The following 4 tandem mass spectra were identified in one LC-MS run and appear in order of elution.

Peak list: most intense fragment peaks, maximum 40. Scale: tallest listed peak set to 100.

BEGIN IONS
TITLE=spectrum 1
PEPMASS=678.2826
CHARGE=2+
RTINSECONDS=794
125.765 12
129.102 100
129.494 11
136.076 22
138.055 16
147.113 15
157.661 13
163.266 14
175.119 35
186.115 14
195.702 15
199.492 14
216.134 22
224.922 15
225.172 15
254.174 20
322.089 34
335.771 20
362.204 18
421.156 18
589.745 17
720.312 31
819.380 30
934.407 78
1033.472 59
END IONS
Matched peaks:
y1 +R: 175.119
y5: 720.312
y6 +V: 819.380
y7 +D: 934.407
y8 +V: 1033.472
b2 +M[+15.9949]C[+71.0371]: 322.089
b3 +V: 421.156
Candidates:
#1 M[+15.9949]C[+71.0371]VDVNEC[+71.0371]QR isolated at M+1 (0.85)
Protein match: Fibulin-1 (FBLN1, P23142)
Organism: Homo sapiens

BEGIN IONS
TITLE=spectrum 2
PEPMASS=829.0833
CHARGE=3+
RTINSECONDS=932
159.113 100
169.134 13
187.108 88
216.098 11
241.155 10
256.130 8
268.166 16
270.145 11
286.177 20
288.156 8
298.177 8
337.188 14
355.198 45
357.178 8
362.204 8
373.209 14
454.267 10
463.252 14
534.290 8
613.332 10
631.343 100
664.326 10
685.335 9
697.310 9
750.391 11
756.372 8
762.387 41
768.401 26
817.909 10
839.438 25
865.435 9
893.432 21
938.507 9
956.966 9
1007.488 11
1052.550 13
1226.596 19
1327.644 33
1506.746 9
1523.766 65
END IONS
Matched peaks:
y3 +NTK: 362.204
y4 +T: 463.252
y5 +A: 534.290
y6 +P: 631.343
y7 +H: 768.401
y8 +A: 839.438
y9 +V: 938.507
y10 +N: 1052.550
y11 +C[+71.0371]: 1226.596
y12 +T: 1327.644
y12++: 664.326
y14 +PV: 1523.766
y14++: 762.387
y18++: 956.966
y19++ +T: 1007.488
b2 +SV: 187.108
b3 +V: 286.177
b4 +S: 373.209
y6-H2O: 613.332
y7-H2O: 750.391
y14-NH3: 1506.746
y15-NH3++: 817.909
b3-H2O: 268.166
b4-H2O: 355.198
b5-H2O: 454.267
a2: 159.113
int SQ: 216.098
int PAT: 270.145
int SVT: 288.156
int PVT: 298.177
int PVTC[+71.0371]NV: 685.335
Candidates:
#1 SVVSVTSSSQPVTC[+71.0371]NVAHPATNTK (0.90)

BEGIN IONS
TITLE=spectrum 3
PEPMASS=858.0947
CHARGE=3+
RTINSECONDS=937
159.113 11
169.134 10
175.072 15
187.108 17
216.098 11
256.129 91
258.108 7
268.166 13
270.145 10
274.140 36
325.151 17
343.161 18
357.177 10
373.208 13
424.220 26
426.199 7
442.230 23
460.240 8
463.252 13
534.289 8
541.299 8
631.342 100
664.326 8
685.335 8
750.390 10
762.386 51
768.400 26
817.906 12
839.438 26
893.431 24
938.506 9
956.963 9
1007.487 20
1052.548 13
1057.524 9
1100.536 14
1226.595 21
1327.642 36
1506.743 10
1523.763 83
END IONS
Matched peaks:
y4: 463.252
y5 +A: 534.289
y6 +P: 631.342
y7 +H: 768.400
y8 +A: 839.438
y9 +V: 938.506
y10 +N: 1052.548
y11 +C[+71.0371]: 1226.595
y12 +T: 1327.642
y12++: 664.326
y14 +PV: 1523.763
y14++: 762.386
y18++: 956.963
y19++ +T: 1007.487
y21++ +SV: 1100.536
b2 +SS: 175.072
b3 +V: 274.140
b4 +V: 373.208
b5 +S: 460.240
y7-H2O: 750.390
y14-NH3: 1506.743
y15-NH3++: 817.906
b3-H2O: 256.129
b5-H2O: 442.230
b6-H2O: 541.299
int SV-CO: 159.113
int SV: 187.108
int SQ: 216.098
int PAT: 270.145
int PVTC[+71.0371]NV: 685.335
Candidates:
#1 SSVVSVTSSSQPVTC[+71.0371]NVAHPATNTK (0.90)

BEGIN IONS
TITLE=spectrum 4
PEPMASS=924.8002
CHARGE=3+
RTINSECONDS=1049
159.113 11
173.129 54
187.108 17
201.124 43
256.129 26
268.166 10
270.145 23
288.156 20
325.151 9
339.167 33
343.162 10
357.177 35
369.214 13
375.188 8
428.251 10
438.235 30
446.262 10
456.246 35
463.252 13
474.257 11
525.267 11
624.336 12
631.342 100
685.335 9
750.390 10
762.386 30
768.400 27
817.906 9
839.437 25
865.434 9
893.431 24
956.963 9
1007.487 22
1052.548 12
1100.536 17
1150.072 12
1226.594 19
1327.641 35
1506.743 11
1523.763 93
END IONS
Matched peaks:
y4: 463.252
y6 +PA: 631.342
y7 +H: 768.400
y8 +A: 839.437
y10 +NV: 1052.548
y11 +C[+71.0371]: 1226.594
y12 +T: 1327.641
y14 +PV: 1523.763
y14++: 762.386
y18++: 956.963
y19++ +T: 1007.487
y21++ +SV: 1100.536
y22++ +V: 1150.072
b2 +SL: 201.124
b3 +S: 288.156
b4 +S: 375.188
b5 +V: 474.257
y7-H2O: 750.390
y14-NH3: 1506.743
y15-NH3++: 817.906
b3-H2O: 270.145
b4-H2O: 357.177
b5-H2O: 456.246
a2: 173.129
a5: 446.262
int SV-CO: 159.113
int SV: 187.108
int PVTC[+71.0371]NV: 685.335
Candidates:
#1 SLSSVVSVTSSSQPVTC[+71.0371]NVAHPATNTK (0.90)

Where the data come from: Sampled organism(s): Homo sapiens. Conditions of this sample: material: dermal fibroblasts; fraction: gel band 4; extract: silver-stained gel band, in-gel tryptic digest. Protein digestion was performed with trypsin. For these measurements the instrument was Orbitrap Eclipse and fragmentation was done by HCD.